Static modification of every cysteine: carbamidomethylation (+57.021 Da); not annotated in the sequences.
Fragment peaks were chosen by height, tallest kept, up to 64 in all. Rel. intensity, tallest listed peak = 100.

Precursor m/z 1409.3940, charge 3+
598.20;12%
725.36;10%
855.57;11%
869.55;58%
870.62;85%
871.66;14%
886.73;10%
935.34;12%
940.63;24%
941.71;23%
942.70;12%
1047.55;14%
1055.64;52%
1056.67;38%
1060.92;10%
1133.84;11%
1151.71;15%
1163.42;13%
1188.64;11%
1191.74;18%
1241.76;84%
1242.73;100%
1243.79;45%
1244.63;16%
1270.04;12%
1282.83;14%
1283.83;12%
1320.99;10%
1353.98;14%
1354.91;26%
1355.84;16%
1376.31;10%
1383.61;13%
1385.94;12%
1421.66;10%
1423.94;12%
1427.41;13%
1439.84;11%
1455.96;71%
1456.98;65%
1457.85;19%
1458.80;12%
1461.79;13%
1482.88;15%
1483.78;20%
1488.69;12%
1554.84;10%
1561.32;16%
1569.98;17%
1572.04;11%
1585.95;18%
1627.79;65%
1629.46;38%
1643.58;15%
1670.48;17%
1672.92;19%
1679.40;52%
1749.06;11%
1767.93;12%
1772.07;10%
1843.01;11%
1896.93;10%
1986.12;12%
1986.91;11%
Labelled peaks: 870.62 [y8+]; 1056.67 [y10+ +DA]; 1242.73 [y11+ +W]; 1355.84 [y12+ +L]; 1569.98 [y14+ +IT]; 1151.71 [b11+]; 1282.83 [b12+ +M]; 1439.84 [y13-NH3+]; 1055.64 [y20-H2O++]; 1376.31 [b27-H2O++]; 871.66 [y8+ iso1]; 1243.79 [y11+ iso1]; 1283.83 [b12+ iso1]
Likeliest peptide: TVVGNHITSLEMAGCSLTLLGASDDLITLWDAPVN[Deamidated]TLGLR as its M+1 isotope
ID confidence: uncertain
Other possibilities: TVVGN[Deamidated]HITSLEMAGCSLTLLGASDDLITLWDAPVNTLGLR as its M+1 isotope (outside chance); TVVGN[Deamidated]HITSLEMAGCSLTLLGASDDLITLWDAPVN[Deamidated]TLGLR (outside chance)
The 1 Da shift has two readings: isotope or deamidation.

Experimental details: Species of origin: Cutibacterium granulosum DSM 20700. The digesting enzyme was trypsin. MS instrument: Orbitrap Fusion Lumos | fragmentation: CID. Fragments were measured at unit resolution, so match them within 0.5 m/z.